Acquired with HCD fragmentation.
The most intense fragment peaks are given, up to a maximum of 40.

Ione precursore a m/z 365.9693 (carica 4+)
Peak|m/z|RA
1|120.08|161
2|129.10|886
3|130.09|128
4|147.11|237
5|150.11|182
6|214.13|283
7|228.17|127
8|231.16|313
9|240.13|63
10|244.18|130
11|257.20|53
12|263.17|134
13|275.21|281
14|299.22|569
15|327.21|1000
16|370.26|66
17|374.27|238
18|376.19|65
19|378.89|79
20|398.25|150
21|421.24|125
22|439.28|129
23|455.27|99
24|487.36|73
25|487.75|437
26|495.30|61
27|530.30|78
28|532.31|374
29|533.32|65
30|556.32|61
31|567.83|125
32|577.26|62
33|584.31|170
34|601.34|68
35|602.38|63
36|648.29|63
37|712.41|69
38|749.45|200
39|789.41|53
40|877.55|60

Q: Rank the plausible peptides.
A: RGIAGEKFDIVKK
Assignment confidence: very strong, 99%
Other candidates: none in contention

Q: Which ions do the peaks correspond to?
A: 120.08 [immonium F] | 129.10 [y(1)-H2O] | 130.09 [y(1)-NH3] | 147.11 [y(1)] | 214.13 [b(2)] | 228.17 [internal VK] | 244.18 [y(4)(2+)] | 257.20 [y(2)-H2O] | 275.21 [y(2)] | 299.22 [a(3)] | 327.21 [b(3)] | 370.26 [a(4)] | 374.27 [y(3)] | 376.19 [internal FDI] | 378.89 [y(10)(3+)] | 398.25 [b(4)] | 421.24 [b(8)-H2O(2+)] | 439.28 [y(7)(2+)] | 455.27 [b(5)] | 487.36 [y(4)] | 487.75 [b(9)(2+)] | 532.31 [y(9)(2+)] | 556.32 [a(6)] | 567.83 [y(10)(2+)] | 584.31 [b(6)] | 602.38 [y(5)] | 712.41 [b(7)] | 749.45 [y(6)] | 877.55 [y(7)]

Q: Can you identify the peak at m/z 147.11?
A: For m/z 147.11, the assignment is y(1): the last residue (K), charge 1+.

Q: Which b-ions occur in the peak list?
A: b2, b3, b4, b5, b6, b7 and b9.

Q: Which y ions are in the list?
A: y1, y2, y3, y4, y5, y6, y7, y9 and y10.

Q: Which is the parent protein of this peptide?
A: Arfaptin-2 (ARFIP2, P53365), residues 86 to 98.